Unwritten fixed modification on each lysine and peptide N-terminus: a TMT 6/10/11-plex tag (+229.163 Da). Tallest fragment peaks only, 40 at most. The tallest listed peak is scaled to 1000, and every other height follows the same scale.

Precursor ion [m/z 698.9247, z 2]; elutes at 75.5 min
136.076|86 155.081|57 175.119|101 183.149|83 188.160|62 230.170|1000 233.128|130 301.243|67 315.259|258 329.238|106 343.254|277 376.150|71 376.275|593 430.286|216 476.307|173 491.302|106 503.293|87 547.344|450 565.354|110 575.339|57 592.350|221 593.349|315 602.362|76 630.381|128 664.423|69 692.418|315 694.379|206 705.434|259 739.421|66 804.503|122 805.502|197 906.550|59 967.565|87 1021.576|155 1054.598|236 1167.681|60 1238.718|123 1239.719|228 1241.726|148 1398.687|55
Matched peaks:
| m/z | ion |
|---|---|
| 230.170 | intact tag |
| 376.275 | y1+ |
| 593.349 | b3+ |
| 692.418 | b4+ |
| 343.254 | b1+ |
| 705.434 | y4+ |
| 315.259 | a1+ |
| 1054.598 | y7+ |
| 592.350 | y3+ |
| 430.286 | b2+ |
| 805.502 | b5+ |
| 1021.576 | b7+ |
| 804.503 | y5+ |
| 565.354 | a3+ |
| 491.302 | y2+ |
| 967.565 | y6+ |
| 136.076 | Imm-Y |
| 664.423 | a4+ |
| 906.550 | b6+ |
| 575.339 | b3-H2O+ |
Interpretation: ISYVLTDK
Probability: 0.99
Precursor error: -2.2 ppm
Explained intensity: 66%
Bonds covered: 7 of 7
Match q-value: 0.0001
Neutral mass: 1395.835 Da

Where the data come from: The specimen is from Drosophila melanogaster. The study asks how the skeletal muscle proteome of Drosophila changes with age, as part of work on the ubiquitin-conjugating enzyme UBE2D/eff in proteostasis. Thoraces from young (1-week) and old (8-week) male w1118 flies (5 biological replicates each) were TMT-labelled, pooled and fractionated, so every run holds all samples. The sample: run type: fraction series; strain: w1118; material: thorax (skeletal muscle), male; mixed conditions: age 1 week and 8 weeks; fraction: 6. Enzyme used for proteolysis: trypsin. Instrument and fragmentation method: Orbitrap Fusion, HCD.